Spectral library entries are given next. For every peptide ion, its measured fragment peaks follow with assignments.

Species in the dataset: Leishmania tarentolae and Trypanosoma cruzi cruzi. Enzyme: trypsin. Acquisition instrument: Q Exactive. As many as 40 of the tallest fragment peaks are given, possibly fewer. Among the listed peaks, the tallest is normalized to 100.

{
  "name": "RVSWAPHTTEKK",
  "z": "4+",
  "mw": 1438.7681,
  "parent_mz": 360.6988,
  "masses": [110.072, 112.088, 118.297, 129.103, 130.066, 130.087, 147.113, 157.109, 159.092, 163.076, 166.061, 170.061, 187.087, 207.124, 207.587, 228.184, 235.120, 240.065, 256.178, 275.207, 315.215, 325.199, 343.210, 443.274, 471.269, 501.296, 529.290, 606.345, 743.407, 812.542, 866.759, 924.128],
  "heights": [36.7, 11.3, 4.5, 57.7, 100.0, 21.6, 26.0, 10.1, 69.8, 14.3, 15.7, 12.6, 14.7, 8.7, 5.1, 25.1, 38.2, 5.8, 30.9, 13.6, 7.3, 9.4, 26.5, 12.7, 16.2, 12.2, 20.0, 16.2, 9.2, 5.7, 5.7, 5.5],
  "annotation": ["imm H", "imm R-NH3", "", "y1-H2O", "", "y1-NH3", "y1", "", "imm W", "", "", "", "", "int(PH-CO)", "", "a2", "int(PH)", "", "b2", "y2", "a3", "b3-H2O", "b3", "", "", "a4", "b4", "y5", "y6", "", "", ""]
}
Chance of being right: 0.99